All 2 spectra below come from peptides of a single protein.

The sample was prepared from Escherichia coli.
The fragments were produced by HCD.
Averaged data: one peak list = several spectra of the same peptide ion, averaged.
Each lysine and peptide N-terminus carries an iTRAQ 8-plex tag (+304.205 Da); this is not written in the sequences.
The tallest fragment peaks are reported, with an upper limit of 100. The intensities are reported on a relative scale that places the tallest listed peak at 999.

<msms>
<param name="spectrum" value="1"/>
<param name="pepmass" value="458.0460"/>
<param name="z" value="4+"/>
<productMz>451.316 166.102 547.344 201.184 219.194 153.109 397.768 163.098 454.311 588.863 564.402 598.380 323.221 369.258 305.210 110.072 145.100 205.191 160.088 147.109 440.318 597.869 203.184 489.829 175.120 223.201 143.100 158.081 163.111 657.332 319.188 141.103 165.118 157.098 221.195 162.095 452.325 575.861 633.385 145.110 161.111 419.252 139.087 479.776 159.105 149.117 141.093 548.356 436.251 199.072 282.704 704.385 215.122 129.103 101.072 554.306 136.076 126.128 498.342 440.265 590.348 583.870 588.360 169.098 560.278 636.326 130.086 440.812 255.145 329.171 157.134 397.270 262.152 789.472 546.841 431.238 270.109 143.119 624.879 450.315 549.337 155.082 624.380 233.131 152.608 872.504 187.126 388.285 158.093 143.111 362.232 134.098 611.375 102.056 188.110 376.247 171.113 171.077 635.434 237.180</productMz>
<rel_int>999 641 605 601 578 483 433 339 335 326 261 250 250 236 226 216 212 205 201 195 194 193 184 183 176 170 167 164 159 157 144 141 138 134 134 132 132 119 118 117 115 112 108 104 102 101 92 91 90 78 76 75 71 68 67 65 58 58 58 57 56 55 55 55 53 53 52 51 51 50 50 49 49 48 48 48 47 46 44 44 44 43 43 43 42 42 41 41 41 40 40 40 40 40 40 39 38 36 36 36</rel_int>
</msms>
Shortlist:
1. KGLADTALK (99%)
Peak identities:
282.704  y2++
305.210  tag ion
369.258  b1++
397.768  b2++
451.316  y1
452.325  y1 13C
454.311  b3++
489.829  b4++
547.344  b5++
564.402  y2
588.863  b6-H2O++
597.869  b6++
598.380  b6++ 13C
624.380  b7-H2O++
624.879  b7-NH3++
633.385  b7++
635.434  y3

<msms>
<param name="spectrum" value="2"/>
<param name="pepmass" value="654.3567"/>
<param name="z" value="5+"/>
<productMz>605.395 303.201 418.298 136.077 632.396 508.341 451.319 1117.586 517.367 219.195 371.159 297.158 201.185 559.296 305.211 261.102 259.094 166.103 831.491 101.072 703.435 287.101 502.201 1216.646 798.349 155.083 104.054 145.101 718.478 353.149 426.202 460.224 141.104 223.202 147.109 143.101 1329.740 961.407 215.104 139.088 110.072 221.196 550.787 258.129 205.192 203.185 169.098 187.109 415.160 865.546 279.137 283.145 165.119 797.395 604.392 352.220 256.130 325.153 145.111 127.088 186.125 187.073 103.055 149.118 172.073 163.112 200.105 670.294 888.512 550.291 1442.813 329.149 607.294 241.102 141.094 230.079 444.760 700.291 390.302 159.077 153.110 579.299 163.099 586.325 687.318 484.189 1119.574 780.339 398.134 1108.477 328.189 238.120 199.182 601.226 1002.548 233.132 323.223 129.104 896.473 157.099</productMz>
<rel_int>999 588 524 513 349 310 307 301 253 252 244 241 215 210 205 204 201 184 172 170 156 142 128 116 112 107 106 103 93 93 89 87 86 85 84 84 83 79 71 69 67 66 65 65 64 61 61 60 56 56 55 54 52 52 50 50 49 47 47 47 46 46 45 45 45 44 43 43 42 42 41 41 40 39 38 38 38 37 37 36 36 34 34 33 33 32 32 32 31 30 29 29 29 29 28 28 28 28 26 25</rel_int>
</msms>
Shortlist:
1. IVDAQGNDVLIPGTDMPAQYFLPGK (99%)
Peak identities:
101.072  immonium Q
104.054  immonium M
127.088  int(PG-CO)
136.077  immonium Y
141.104  int(PA-CO)
155.083  int(PG)
159.077  int(GT)
169.098  int(PA)
172.073  int(GN)
187.073  int(DA)
187.109  int(VD-CO)
200.105  int(AQ)
215.104  int(VD)
230.079  int(ND)
238.120  int(PGT-H2O)
256.130  int(PGT)
287.101  int(GND)
297.158  int(PAQ)
303.201  y3++
305.211  tag ion
328.189  int(DVL)
329.149  int(NDV)
371.159  int(PGTD)
390.302  a1
415.160  int(QGND)
418.298  b1
451.319  y1
460.224  int(PAQY)
502.201  int(PGTDM)
508.341  y2
517.367  b2
605.395  y3
607.294  int(PAQYF)
632.396  b3
703.435  b4
718.478  y4
831.491  b5
865.546  y5
888.512  b6
1002.548  b7
1117.586  b8
1216.646  b9
1329.740  b10
1442.813  b11

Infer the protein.
DNA-directed RNA polymerase subunit beta' (rpoC, P0A8T7).

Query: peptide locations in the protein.
KGLADTALK (781-789), IVDAQGNDVLIPGTDMPAQYFLPGK (1080-1104).

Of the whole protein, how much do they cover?
Together they cover 34 out of 1407 residues (2%).